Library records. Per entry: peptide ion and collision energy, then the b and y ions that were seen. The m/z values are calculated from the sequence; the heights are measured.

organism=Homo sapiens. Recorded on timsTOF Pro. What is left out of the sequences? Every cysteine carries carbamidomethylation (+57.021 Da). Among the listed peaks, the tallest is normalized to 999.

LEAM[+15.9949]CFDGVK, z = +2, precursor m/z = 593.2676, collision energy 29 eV
243.13 372 b2
303.20 596 y3
314.17 479 b3
418.23 443 y4
461.21 202 b4
565.30 130 y5
621.24 985 b5
725.33 999 y6
872.36 309 y7
883.33 175 b7
943.40 394 y8
1072.44 659 y9

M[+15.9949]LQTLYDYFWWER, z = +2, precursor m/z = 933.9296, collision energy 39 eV
304.16 550 y2
389.19 454 b3
490.23 999 b4
490.24 183 y3
603.32 545 b5
676.32 567 y4
766.38 641 b6
823.39 205 y5
881.41 39 b7
986.45 493 y6
1044.47 192 b8
1101.48 305 y7
1191.54 327 b9
1264.54 222 y8
1377.62 39 b10
1377.63 240 y9
1478.67 157 y10

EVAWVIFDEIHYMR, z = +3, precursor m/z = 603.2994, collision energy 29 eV
300.16 403 b3
306.16 193 y2
424.71 453 y6 2+
486.23 999 b4
555.76 420 y8 2+
606.28 218 y4
612.30 470 y9 2+
661.83 428 y10 2+
719.37 260 y5
754.87 865 y11 2+
790.39 483 y12 2+
963.44 281 y7
1110.50 151 y8
1322.66 126 y10

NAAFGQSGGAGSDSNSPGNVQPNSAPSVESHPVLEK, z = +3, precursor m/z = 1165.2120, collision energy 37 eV
257.12 728 b3
611.33 999 y11 2+
646.85 790 y12 2+
676.30 643 b7
690.36 581 y13 2+
722.42 705 y6
790.35 496 b9
795.91 465 y15 2+
859.94 542 y16 2+
1005.44 341 b12
1043.53 279 y20 2+
1221.65 558 y11
1321.54 457 b15

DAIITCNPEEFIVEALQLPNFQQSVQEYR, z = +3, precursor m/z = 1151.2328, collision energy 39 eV
300.16 568 b3
338.18 162 y2
413.24 674 b4
514.29 443 b5
592.79 456 y9 2+
595.28 656 y4
674.32 418 b6
698.34 930 y11 2+
754.88 431 y12 2+
781.38 587 y6
909.44 231 y7
975.49 999 y16 2+
1037.50 137 y8
1143.50 618 b10
1184.57 343 y9
1332.67 580 y22 2+
1395.67 131 y11

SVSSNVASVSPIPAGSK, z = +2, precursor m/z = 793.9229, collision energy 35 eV
274.14 121 b3
362.20 154 y4
459.26 999 y5
475.21 228 b5
572.34 165 y6
574.28 283 b6
645.32 678 b7
669.39 212 y7
732.35 116 b8
756.43 306 y8
831.42 196 b9
855.49 82 y9
918.45 85 b10
942.53 609 y10
1013.56 366 y11
1112.63 76 y12
1128.59 121 b12
1226.67 44 y13
1313.71 87 y14
1400.74 82 y15

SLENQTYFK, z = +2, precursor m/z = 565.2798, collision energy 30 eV
294.18 999 y2
330.17 381 b3
457.24 241 y3
673.32 353 b6
800.39 241 y6
836.38 311 b7
983.45 265 b8

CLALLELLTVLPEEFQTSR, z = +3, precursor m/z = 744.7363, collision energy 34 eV
274.12 610 b2
491.26 336 y4
553.78 999 y9 2+
813.45 198 b7
993.46 519 y8